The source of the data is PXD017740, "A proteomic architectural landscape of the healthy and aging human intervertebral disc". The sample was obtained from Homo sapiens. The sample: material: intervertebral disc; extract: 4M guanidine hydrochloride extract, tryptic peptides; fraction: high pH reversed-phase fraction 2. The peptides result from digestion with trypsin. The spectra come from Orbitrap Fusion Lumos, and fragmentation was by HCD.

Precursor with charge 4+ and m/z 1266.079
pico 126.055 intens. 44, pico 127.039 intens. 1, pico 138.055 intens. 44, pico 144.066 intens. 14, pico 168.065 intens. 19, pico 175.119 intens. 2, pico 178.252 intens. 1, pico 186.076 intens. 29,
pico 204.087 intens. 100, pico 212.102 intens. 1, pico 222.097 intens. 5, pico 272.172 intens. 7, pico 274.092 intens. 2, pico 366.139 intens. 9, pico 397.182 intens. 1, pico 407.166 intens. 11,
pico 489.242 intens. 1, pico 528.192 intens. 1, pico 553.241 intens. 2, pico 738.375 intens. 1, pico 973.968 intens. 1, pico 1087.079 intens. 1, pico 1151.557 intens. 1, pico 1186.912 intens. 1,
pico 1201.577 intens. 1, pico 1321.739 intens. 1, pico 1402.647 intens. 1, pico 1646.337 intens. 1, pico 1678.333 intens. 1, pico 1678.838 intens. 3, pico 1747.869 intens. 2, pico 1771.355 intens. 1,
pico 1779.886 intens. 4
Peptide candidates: unknown
Precursor neutral mass: 5060.287 Da